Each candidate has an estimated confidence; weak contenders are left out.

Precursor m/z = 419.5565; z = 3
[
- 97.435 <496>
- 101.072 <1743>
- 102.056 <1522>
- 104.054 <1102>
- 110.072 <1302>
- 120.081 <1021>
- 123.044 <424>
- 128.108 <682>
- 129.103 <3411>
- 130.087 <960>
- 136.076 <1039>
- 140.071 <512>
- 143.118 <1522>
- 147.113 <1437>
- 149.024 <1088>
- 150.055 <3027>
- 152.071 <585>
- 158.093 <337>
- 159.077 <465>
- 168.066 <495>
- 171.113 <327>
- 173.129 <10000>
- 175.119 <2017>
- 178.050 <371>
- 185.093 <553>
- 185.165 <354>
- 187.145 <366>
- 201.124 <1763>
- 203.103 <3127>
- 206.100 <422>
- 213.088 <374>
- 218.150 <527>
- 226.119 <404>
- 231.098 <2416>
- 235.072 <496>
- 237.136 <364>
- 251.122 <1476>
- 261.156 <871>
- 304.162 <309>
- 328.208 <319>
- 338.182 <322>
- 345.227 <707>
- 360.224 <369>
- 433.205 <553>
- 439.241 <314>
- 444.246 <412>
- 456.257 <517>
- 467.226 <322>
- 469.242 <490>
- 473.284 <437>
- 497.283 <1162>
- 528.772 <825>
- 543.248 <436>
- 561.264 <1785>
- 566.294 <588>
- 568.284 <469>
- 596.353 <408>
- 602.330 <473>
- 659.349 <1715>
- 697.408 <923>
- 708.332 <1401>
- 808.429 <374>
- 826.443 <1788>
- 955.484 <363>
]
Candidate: TVTEETVHVNK (0.99)
Chemical formula: C53H89N15O20
Share of listed intensity explained: 41%
Cleavages seen: 8 of 10
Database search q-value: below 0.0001
Protein match: X-linked lymphocyte-regulated 4A (Xlr4a, Q4QQJ8)
Location: 188-198
Fragment annotation: 147.113 y1 +K | 261.156 y2 +N | 360.224 y3 +V | 497.283 y4 +H | 596.353 y5 +V | 826.443 y7 +ET | 955.484 y8 +E | 528.772 y9++ +T | 201.124 b2 +TV | 129.103 y1-H2O | 130.087 y1-NH3 | 808.429 y7-H2O | 469.242 y8-H2O++ | 173.129 a2 | 338.182 TVH internal | 467.226 ETVH internal | 102.056 imm. E | 110.072 imm. H

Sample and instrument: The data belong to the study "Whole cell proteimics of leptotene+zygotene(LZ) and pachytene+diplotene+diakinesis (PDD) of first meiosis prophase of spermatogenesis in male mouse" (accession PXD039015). organism=Mus musculus. Digestion of the proteins employed trypsin. Acquired on Q Exactive Plus with HCD.